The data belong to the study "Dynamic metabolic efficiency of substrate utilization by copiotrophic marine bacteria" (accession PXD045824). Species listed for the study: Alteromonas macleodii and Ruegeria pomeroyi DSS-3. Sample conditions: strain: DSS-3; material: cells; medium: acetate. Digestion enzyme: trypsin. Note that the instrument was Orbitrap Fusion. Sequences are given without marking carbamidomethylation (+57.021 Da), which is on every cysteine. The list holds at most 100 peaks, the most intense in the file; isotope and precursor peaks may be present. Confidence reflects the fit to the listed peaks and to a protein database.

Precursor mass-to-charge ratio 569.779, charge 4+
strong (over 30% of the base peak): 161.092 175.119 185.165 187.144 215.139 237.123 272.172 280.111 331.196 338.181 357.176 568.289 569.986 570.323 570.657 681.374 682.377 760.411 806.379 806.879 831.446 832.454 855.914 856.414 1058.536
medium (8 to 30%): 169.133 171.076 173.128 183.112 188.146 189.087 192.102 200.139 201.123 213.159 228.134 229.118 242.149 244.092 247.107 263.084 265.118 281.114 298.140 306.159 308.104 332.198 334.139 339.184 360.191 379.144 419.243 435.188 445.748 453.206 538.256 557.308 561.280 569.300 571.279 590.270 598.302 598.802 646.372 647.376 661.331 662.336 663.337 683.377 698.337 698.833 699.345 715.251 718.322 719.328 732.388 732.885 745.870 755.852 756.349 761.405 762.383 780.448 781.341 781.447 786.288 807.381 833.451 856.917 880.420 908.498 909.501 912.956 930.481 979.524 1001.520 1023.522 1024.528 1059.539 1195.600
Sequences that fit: {"STYTIVTDAEHGAVIQHDYR": "high, 99%"}
Formula: C99H150N28O34; Explained intensity: 31%; Bond coverage: 13 of 19; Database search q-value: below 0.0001; Source protein: Carbohydrate kinase, pfkB family (SPO1694, Q5LSS2); Protein positions: 226-245; Organism: Ruegeria pomeroyi; Measured neutral mass: 2275.087 Da
Peak annotations: 338.181 is y2, 175.119 is y1, 806.379 is y14++, 806.879 is y14++ M+1, 856.414 is y15++ M+1, 161.092 is a2, 855.914 is y15++, 1058.536 is y9, 1059.539 is y9 M+1, 590.270 is y4, 189.087 is b2, 698.337 is y12++, 755.852 is y13++, 756.349 is y13++ M+1, 718.322 is y5, 598.302 is y10++, 807.381 is y14++ M+2, 435.188 is b4-H2O, 698.833 is y12++ M+1, 930.481 is y7, 334.139 is b3-H2O, 339.184 is y2 M+1, 598.802 is y10++ M+1, 856.917 is y15++ M+2, 1001.520 is y8, 228.134 is internal-GAV, 719.328 is y5 M+1, 171.076 is b2-H2O, 1195.600 is y10
Looks chimeric with: IDQVIYVMR/2 at m/z 568.81, with 229.118 is b2, 306.159 is y2, 357.176 is b3, 568.289 is y4, 681.374 is y5, 732.388 is b6, 780.448 is y6, 908.498 is y7, 1023.522 is y8